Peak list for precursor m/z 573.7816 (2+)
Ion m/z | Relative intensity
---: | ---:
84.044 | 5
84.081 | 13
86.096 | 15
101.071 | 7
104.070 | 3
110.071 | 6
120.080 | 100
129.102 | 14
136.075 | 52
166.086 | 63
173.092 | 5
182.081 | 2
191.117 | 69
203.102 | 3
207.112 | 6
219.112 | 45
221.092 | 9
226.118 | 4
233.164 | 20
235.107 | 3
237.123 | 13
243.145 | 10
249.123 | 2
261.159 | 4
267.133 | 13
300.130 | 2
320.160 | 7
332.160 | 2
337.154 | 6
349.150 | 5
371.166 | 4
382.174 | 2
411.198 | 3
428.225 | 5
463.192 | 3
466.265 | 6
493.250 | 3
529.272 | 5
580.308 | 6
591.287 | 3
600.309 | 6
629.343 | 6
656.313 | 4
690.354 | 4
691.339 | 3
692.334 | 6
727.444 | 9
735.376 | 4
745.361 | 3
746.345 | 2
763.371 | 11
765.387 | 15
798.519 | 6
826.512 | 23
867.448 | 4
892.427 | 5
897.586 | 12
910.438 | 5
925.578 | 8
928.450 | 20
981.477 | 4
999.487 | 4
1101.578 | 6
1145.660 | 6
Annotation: 166.086 = y1 +F, 237.123 = y2 +A, 466.265 = y4 +KT, 580.308 = y5 +N, 765.387 = y7 +GQ, 928.450 = y8 +Y, 999.487 = y9 +A, 219.112 = b2 +FA, 382.174 = b3 +Y, 910.438 = b8, 981.477 = b9 +A, 320.160 = y3-18, 690.354 = y6-18, 691.339 = y6-17, 892.427 = b8-18, 191.117 = a2, 173.092 = internal TA, 207.112 = internal AY-28, 221.092 = internal YG, 235.107 = internal AY, 243.145 = internal NK, 300.130 = internal GQN, 349.150 = internal YGQ, 428.225 = internal GQNK, 463.192 = internal YGQN, 84.044 = immonium Q-17, 84.081 = immonium K-17, 101.071 = immonium Q, 120.080 = immonium F, 136.075 = immonium Y
Putative peptide: FAYGQNKTAF
Confidence in the match: 99%
Competing matches: none in contention
Modifications: none; Mass error: -1.7 ppm; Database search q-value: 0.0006; Protein: Nuclear pore complex protein Nup98-Nup96 (NUP98, P52948); Location: 250-259; Precursor neutral mass: 1145.549 Da; Order not fixed by the main ion series: G4-Q5, K7-T8

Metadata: The study's record names Homo sapiens and Human immunodeficiency virus 1. Sample conditions: strain: CD4.221-C*12:02; material: B lymphoblastoid cells; treatment: HIV-1 NL4-3 infection; genotype: virus wild type; time: 3 days post infection; extract: HLA class I peptides (W6/32 immunoprecipitation); fraction: odd fraction pool. The peptides were not produced by a protease digestion step. Source instrument: Q Exactive HF.